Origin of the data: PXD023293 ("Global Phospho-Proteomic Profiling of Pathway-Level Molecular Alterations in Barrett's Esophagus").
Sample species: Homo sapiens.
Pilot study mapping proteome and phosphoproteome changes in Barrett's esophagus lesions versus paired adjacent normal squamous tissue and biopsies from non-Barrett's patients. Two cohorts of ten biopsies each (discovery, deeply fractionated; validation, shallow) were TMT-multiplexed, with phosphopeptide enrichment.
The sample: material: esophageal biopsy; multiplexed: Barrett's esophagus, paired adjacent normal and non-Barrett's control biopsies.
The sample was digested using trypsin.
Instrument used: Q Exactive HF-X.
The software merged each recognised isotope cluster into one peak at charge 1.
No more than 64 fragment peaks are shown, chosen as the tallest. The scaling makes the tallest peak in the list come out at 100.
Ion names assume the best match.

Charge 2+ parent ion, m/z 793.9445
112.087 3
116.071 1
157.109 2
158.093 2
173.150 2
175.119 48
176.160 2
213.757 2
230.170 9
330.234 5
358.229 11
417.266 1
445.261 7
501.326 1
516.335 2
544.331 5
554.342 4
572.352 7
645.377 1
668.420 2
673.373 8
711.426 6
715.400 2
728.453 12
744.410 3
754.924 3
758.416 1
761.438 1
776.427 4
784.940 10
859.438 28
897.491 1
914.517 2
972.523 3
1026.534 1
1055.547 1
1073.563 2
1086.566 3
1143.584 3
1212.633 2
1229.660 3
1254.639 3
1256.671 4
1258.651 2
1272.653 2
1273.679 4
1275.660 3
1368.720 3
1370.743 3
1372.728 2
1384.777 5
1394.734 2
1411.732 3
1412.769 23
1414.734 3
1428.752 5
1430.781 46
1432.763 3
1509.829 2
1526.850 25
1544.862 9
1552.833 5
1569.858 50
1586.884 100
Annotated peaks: {"175.119": "y(1)", "501.326": "y(4)", "728.453": "y(6)", "914.517": "y(8)", "1229.660": "y(11)", "358.229": "b(1)", "445.261": "b(2)", "544.331": "b(3)", "673.373": "b(4)", "744.410": "b(5)", "859.438": "b(6)", "972.523": "b(7)", "1086.566": "b(8)", "1143.584": "b(9)", "1256.671": "b(10)", "1412.769": "b(11)", "157.109": "y(1)-H2O", "158.093": "y(1)-NH3", "711.426": "y(6)-NH3", "897.491": "y(8)-NH3", "1026.534": "y(9)-NH3", "1212.633": "y(11)-NH3", "330.234": "a(1)", "417.266": "a(2)", "516.335": "a(3)", "645.377": "a(4)", "1384.777": "a(11)", "784.940": "prec-H2O^2", "1586.884": "prec", "112.087": "immonium R-NH3", "230.170": "tag ion"}
First choice: [TMT6plex]-QSVEADINGLRR, firm
Formula: C63[13C]4H116N21[15N]O22
Calculated mass: 1585.8739 Da
Mass error: +0.3 ppm
Cleavages seen: 11 of 11
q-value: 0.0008
Residues the ladder does not order: none